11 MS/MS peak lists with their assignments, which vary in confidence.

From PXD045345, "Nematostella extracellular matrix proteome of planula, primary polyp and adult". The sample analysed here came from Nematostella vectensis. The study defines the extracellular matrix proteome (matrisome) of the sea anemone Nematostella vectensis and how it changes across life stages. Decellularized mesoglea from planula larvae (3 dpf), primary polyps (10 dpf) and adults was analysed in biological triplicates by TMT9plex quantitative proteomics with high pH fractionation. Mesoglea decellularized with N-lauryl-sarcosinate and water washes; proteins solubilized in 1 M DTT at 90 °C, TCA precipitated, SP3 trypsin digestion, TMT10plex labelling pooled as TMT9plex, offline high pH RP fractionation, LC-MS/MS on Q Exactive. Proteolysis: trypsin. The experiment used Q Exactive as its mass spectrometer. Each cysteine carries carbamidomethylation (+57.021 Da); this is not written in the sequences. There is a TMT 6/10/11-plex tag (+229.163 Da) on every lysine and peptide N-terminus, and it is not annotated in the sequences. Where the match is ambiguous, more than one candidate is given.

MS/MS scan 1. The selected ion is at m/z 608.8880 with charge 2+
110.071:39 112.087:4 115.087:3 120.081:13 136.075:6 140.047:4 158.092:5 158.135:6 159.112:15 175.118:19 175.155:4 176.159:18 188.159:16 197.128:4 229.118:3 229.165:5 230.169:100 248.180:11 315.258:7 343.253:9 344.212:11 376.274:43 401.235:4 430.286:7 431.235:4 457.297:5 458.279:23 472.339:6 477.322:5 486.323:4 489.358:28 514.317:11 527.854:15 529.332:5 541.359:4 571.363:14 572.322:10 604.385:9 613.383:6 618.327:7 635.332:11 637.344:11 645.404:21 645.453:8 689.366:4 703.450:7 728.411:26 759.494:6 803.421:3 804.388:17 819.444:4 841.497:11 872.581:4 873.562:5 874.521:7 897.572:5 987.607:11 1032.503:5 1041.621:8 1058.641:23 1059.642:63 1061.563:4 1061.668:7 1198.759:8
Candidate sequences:
1) NGLVDIK - 85%
Error: +1.8 ppm
Matched intensity: 33%
Cleavages seen: 6 of 6
Measured neutral mass: 1215.761 Da
Annotation:
110.071 39 n/a
112.087 4 n/a
115.087 3 n/a
120.081 13 n/a
136.075 6 n/a
140.047 4 n/a
158.092 5 n/a
158.135 6 n/a
159.112 15 n/a
175.118 19 n/a
175.155 4 n/a
176.159 18 n/a
188.159 16 n/a
197.128 4 n/a
229.118 3 n/a
229.165 5 n/a
230.169 100 cleaved tag
248.180 11 n/a
315.258 7 n/a
343.253 9 n/a
344.212 11 b1
376.274 43 y1
401.235 4 b2
430.286 7 n/a
431.235 4 n/a
457.297 5 n/a
458.279 23 n/a
472.339 6 n/a
477.322 5 n/a
486.323 4 a3
489.358 28 y2
514.317 11 b3
527.854 15 n/a
529.332 5 n/a
541.359 4 n/a
571.363 14 n/a
572.322 10 n/a
604.385 9 y3
613.383 6 b4
618.327 7 n/a
635.332 11 n/a
637.344 11 n/a
645.404 21 n/a
645.453 8 n/a
689.366 4 n/a
703.450 7 y4
728.411 26 b5
759.494 6 n/a
803.421 3 n/a
804.388 17 n/a
819.444 4 n/a
841.497 11 b6
872.581 4 n/a
873.562 5 y6
874.521 7 n/a
897.572 5 n/a
987.607 11 n/a
1032.503 5 n/a
1041.621 8 n/a
1058.641 23 n/a
1059.642 63 n/a
1061.563 4 n/a
1061.668 7 n/a
1198.759 8 n/a

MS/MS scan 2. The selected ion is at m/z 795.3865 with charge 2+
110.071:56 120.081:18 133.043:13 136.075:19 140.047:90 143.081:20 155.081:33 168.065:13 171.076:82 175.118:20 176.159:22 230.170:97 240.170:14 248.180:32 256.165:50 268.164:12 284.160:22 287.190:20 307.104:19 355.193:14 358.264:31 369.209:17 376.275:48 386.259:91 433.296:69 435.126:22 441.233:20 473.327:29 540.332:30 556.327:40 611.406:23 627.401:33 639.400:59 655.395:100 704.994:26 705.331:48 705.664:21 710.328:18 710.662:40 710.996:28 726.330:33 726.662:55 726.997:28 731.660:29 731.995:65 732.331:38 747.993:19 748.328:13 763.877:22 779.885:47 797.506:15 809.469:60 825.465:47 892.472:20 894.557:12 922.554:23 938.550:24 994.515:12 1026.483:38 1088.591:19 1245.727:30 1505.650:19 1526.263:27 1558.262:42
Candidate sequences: none found
Measured neutral mass: 1588.758 Da

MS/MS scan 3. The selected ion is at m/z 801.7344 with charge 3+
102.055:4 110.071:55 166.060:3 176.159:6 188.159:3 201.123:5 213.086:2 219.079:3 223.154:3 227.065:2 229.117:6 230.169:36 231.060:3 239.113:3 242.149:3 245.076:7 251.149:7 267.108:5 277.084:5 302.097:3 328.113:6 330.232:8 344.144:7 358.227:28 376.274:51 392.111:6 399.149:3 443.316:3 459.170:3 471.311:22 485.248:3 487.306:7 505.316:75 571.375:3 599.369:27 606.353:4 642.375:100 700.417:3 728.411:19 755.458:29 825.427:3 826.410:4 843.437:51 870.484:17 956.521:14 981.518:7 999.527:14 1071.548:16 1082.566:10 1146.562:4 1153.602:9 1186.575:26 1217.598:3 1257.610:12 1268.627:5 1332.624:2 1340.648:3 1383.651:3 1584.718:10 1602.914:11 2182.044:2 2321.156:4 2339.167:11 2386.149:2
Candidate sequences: none found
Measured neutral mass: 2402.181 Da

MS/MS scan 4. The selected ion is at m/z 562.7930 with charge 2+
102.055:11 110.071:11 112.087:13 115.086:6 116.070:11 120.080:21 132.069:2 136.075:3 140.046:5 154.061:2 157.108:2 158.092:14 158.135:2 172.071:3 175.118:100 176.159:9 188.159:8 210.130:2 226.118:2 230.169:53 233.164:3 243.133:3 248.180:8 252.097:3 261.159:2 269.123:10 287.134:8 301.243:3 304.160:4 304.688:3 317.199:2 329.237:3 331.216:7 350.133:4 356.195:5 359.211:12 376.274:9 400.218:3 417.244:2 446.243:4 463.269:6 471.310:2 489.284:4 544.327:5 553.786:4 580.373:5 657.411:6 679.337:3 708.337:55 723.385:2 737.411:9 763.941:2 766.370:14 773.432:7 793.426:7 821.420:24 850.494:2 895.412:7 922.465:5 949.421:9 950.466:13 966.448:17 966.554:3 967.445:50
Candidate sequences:
1) ESDFLER - 45%
Measured neutral mass: 1123.571 Da
Annotation:
102.055 11 Imm-E
110.071 11 n/a
112.087 13 Imm-R-17
115.086 6 n/a
116.070 11 n/a
120.080 21 Imm-F
132.069 2 n/a
136.075 3 n/a
140.046 5 n/a
154.061 2 n/a
157.108 2 y1-18
158.092 14 y1-17
158.135 2 n/a
172.071 3 n/a
175.118 100 y1
176.159 9 n/a
188.159 8 n/a
210.130 2 n/a
226.118 2 n/a
230.169 53 cleaved tag
233.164 3 internal FL-28
243.133 3 internal LE
248.180 8 n/a
252.097 3 n/a
261.159 2 internal FL
269.123 10 n/a
287.134 8 y2-17
301.243 3 n/a
304.160 4 y2
304.688 3 n/a
317.199 2 n/a
329.237 3 n/a
331.216 7 a1
350.133 4 internal SDF
356.195 5 n/a
359.211 12 b1
376.274 9 n/a
400.218 3 y3-17
417.244 2 y3
446.243 4 b2
463.269 6 n/a
471.310 2 n/a
489.284 4 n/a
544.327 5 n/a
553.786 4 prec-18^2
580.373 5 n/a
657.411 6 n/a
679.337 3 y5
708.337 55 b4
723.385 2 n/a
737.411 9 n/a
763.941 2 n/a
766.370 14 y6
773.432 7 n/a
793.426 7 a5
821.420 24 b5
850.494 2 n/a
895.412 7 n/a
922.465 5 a6
949.421 9 n/a
950.466 13 b6
966.448 17 n/a
966.554 3 n/a
967.445 50 n/a

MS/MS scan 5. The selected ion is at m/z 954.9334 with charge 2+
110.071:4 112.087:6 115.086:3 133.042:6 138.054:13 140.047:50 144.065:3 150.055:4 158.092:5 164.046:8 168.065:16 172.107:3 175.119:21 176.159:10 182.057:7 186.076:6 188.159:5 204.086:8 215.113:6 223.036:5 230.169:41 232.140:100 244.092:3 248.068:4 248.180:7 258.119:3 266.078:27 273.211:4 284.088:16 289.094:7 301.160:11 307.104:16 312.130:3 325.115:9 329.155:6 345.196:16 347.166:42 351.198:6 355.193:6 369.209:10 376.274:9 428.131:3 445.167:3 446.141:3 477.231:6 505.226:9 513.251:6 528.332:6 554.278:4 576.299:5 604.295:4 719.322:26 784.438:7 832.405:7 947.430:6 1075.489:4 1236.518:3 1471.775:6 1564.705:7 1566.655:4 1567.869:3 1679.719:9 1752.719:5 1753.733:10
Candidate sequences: none found
Measured neutral mass: 1907.852 Da

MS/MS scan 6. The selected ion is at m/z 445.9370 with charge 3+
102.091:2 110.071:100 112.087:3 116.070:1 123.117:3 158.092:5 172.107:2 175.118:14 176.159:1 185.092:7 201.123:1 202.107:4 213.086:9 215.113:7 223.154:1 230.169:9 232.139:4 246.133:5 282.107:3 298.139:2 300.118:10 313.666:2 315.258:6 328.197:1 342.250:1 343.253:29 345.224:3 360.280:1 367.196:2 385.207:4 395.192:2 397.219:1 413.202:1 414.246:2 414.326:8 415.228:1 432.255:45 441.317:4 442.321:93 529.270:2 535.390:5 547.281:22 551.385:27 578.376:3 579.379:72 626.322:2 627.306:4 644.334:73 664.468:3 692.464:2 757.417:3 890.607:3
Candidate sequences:
1) LVHLPDSIGR - 99%
Error: +1.4 ppm
Matched intensity: 92%
Cleavages seen: 9 of 9
Measured neutral mass: 1334.789 Da
Annotation:
102.091 2 n/a
110.071 100 Imm-H
112.087 3 Imm-R-17
116.070 1 n/a
123.117 3 n/a
158.092 5 y1-17
172.107 2 n/a
175.118 14 y1
176.159 1 n/a
185.092 7 internal PD-28
201.123 1 internal SI
202.107 4 n/a
213.086 9 internal PD
215.113 7 y2-17
223.154 1 n/a
230.169 9 cleaved tag
232.139 4 y2
246.133 5 n/a
282.107 3 internal PDS-18
298.139 2 n/a
300.118 10 internal PDS
313.666 2 y6-18^2
315.258 6 a1
328.197 1 y3-17
342.250 1 n/a
343.253 29 b1
345.224 3 y3
360.280 1 n/a
367.196 2 n/a
385.207 4 n/a
395.192 2 n/a
397.219 1 n/a
413.202 1 internal LPDS
414.246 2 y4-18
414.326 8 a2
415.228 1 y4-17
432.255 45 y4
441.317 4 n/a
442.321 93 b2
529.270 2 y5-18
535.390 5 n/a
547.281 22 y5
551.385 27 a3
578.376 3 n/a
579.379 72 b3
626.322 2 y6-18
627.306 4 y6-17
644.334 73 y6
664.468 3 a4
692.464 2 b4
757.417 3 y7
890.607 3 n/a

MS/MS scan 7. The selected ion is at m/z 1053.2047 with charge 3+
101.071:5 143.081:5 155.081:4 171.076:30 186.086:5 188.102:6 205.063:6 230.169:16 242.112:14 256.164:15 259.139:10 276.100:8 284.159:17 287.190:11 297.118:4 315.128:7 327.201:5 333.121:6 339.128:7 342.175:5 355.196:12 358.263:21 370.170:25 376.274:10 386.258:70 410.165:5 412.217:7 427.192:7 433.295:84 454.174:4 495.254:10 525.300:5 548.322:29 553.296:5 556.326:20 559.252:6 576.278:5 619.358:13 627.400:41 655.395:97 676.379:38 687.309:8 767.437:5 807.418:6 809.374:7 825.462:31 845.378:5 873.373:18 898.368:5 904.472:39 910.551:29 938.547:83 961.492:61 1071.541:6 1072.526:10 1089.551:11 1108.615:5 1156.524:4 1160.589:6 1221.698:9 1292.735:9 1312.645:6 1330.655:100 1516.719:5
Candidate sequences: unidentified
Measured neutral mass: 3156.592 Da

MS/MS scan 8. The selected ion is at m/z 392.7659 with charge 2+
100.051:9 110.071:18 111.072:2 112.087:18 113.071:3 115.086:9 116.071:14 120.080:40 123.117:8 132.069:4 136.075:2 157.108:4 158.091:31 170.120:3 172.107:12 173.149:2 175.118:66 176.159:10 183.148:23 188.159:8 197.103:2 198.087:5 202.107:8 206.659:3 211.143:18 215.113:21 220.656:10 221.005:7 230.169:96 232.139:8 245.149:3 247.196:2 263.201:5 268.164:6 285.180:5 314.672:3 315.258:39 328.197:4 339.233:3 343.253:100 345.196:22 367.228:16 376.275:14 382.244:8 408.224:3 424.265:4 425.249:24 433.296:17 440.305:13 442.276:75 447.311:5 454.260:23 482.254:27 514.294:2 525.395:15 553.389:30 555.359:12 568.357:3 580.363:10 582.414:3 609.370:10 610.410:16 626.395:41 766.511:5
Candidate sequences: none found
Measured neutral mass: 783.517 Da

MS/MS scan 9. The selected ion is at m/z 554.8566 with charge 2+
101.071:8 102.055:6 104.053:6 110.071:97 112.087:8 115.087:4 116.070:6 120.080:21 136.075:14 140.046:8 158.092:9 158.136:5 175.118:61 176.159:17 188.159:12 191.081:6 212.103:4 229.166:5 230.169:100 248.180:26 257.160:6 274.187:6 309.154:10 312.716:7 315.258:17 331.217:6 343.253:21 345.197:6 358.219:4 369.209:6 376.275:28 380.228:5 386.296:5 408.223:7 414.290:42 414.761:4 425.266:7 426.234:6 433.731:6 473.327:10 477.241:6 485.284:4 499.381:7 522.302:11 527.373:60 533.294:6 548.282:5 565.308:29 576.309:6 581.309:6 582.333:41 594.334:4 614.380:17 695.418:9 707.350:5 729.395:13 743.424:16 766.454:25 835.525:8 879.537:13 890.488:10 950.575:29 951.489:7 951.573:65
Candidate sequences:
1) LAIPPNVR - 90%
Error: +1.7 ppm
Matched intensity: 46%
Cleavages seen: 6 of 7
Measured neutral mass: 1107.699 Da
Annotation:
101.071 8 n/a
102.055 6 n/a
104.053 6 n/a
110.071 97 n/a
112.087 8 Imm-R-17
115.087 4 n/a
116.070 6 n/a
120.080 21 n/a
136.075 14 n/a
140.046 8 n/a
158.092 9 y1-17
158.136 5 n/a
175.118 61 y1
176.159 17 n/a
188.159 12 n/a
191.081 6 n/a
212.103 4 n/a
229.166 5 n/a
230.169 100 cleaved tag
248.180 26 n/a
257.160 6 y2-17
274.187 6 y2
309.154 10 internal PPN
312.716 7 n/a
315.258 17 a1
331.217 6 n/a
343.253 21 b1
345.197 6 n/a
358.219 4 n/a
369.209 6 n/a
376.275 28 n/a
380.228 5 n/a
386.296 5 a2
408.223 7 internal PPNV
414.290 42 b2
414.761 4 n/a
425.266 7 n/a
426.234 6 n/a
433.731 6 n/a
473.327 10 n/a
477.241 6 n/a
485.284 4 y4
499.381 7 a3
522.302 11 n/a
527.373 60 b3
533.294 6 n/a
548.282 5 n/a
565.308 29 y5-17
576.309 6 n/a
581.309 6 n/a
582.333 41 y5
594.334 4 n/a
614.380 17 n/a
695.418 9 y6
707.350 5 n/a
729.395 13 n/a
743.424 16 n/a
766.454 25 y7
835.525 8 b6
879.537 13 n/a
890.488 10 n/a
950.575 29 n/a
951.489 7 n/a
951.573 65 n/a

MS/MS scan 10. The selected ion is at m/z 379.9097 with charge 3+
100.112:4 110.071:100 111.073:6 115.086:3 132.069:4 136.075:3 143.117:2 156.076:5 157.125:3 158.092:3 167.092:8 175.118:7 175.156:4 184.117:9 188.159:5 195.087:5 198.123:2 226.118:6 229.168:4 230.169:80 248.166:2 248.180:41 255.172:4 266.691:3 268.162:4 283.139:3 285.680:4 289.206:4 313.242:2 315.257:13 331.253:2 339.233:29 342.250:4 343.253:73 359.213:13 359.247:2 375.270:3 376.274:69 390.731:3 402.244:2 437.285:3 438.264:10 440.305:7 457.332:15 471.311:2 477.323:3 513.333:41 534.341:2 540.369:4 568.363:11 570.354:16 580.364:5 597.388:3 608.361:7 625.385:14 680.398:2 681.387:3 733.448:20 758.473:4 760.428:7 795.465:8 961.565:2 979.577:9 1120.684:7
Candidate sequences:
1) GAIPGHK - 25%
Measured neutral mass: 1136.707 Da
Annotation:
100.112 4 n/a
110.071 100 Imm-H
111.073 6 Imm-H 13C
115.086 3 n/a
132.069 4 n/a
136.075 3 n/a
143.117 2 n/a
156.076 5 n/a
157.125 3 n/a
158.092 3 n/a
167.092 8 n/a
175.118 7 n/a
175.156 4 n/a
184.117 9 n/a
188.159 5 n/a
195.087 5 n/a
198.123 2 n/a
226.118 6 n/a
229.168 4 n/a
230.169 80 cleaved tag
248.166 2 n/a
248.180 41 n/a
255.172 4 n/a
266.691 3 n/a
268.162 4 n/a
283.139 3 n/a
285.680 4 y3^2
289.206 4 n/a
313.242 2 n/a
315.257 13 n/a
331.253 2 n/a
339.233 29 n/a
342.250 4 n/a
343.253 73 n/a
359.213 13 n/a
359.247 2 y1-17
375.270 3 n/a
376.274 69 y1
390.731 3 n/a
402.244 2 n/a
437.285 3 n/a
438.264 10 n/a
440.305 7 n/a
457.332 15 n/a
471.311 2 b3
477.323 3 n/a
513.333 41 y2
534.341 2 n/a
540.369 4 a4
568.363 11 b4
570.354 16 y3
580.364 5 n/a
597.388 3 a5
608.361 7 n/a
625.385 14 b5
680.398 2 n/a
681.387 3 n/a
733.448 20 n/a
758.473 4 n/a
760.428 7 n/a
795.465 8 n/a
961.565 2 n/a
979.577 9 n/a
1120.684 7 n/a

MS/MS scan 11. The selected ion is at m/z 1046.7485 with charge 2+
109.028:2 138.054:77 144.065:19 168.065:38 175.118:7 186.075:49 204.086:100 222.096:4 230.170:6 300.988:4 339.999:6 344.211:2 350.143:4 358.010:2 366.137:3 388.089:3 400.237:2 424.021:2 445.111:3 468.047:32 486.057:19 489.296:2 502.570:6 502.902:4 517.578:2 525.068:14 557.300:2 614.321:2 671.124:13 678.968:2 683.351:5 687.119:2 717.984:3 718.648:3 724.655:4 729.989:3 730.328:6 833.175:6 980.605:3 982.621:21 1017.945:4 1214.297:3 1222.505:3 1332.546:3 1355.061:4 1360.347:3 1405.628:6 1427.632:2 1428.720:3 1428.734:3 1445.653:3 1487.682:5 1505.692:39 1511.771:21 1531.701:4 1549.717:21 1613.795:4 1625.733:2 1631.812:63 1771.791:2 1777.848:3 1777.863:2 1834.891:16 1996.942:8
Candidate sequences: not identified
Measured neutral mass: 2091.482 Da